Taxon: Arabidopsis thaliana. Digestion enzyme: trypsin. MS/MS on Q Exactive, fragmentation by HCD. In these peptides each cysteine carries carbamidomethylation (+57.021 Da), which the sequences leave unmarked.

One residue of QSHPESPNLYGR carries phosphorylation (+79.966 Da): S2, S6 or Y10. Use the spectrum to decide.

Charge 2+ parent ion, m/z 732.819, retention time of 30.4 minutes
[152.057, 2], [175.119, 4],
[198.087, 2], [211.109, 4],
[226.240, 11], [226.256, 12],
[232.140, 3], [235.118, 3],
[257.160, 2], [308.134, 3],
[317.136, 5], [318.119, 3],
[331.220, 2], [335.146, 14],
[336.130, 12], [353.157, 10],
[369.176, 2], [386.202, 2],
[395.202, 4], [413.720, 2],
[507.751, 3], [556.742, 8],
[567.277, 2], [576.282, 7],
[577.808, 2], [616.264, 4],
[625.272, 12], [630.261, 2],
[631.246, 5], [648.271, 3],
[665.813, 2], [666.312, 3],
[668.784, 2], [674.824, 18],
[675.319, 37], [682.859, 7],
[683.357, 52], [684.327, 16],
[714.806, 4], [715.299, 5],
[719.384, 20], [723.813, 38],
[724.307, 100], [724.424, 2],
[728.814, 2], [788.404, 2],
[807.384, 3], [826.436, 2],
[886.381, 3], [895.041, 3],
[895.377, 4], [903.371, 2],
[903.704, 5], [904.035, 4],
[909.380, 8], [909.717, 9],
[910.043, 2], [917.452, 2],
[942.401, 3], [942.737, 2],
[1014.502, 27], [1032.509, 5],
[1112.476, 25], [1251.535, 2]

The modification sits at S6, so the peptide is QSHPES[Phospho]PNLYGR. The fragment evidence, b3 at 353.157, y10^2 at 625.272 and y9 at 1112.476, agrees with S6 but not with S2. Ion evidence (y3 at 395.202 and y6 at 719.384) fits S6, not Y10.

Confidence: 0.99
Assignments: 175.119 y1, 198.087 b2-H2O, 232.140 y2, 235.118 int HP, 335.146 b3-H2O, 336.130 b3-NH3, 353.157 b3, 395.202 y3, 507.751 y9-H3PO4^2, 556.742 y9^2, 576.282 y10-H3PO4^2, 616.264 y10-H2O^2, 625.272 y10^2, 648.271 b6-H3PO4, 668.784 y11^2, 719.384 y6, 723.813 precursor-H2O^2, 724.307 precursor-NH3^2, 788.404 y7-H3PO4, 886.381 y7, 917.452 y8-H3PO4, 1014.502 y9-H3PO4, 1112.476 y9